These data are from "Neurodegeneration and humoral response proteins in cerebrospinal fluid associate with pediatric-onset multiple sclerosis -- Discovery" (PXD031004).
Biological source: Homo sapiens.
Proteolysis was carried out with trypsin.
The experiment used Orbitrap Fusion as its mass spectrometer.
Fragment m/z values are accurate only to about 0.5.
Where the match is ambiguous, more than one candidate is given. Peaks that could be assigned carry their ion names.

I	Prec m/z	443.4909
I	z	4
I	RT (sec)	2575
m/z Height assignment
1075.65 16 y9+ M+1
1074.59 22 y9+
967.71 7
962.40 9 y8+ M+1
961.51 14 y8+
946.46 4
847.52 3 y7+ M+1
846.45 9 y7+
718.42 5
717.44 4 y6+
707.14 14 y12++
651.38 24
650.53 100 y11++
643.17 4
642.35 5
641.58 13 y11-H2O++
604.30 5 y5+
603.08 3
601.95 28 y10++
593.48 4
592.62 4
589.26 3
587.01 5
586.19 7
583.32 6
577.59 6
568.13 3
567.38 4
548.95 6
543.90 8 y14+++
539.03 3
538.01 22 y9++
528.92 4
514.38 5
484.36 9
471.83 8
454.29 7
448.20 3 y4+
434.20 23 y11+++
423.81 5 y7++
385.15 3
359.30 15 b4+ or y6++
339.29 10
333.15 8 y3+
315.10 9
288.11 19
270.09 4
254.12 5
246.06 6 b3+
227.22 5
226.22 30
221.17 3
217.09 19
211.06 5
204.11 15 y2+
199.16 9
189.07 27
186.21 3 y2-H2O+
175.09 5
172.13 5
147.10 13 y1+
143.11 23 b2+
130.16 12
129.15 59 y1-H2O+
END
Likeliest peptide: AACLLPKLDELRDEGK, almost certain, 99%
Modifications: none
Precursor error: -0.0 ppm
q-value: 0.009
Taxon: Homo sapiens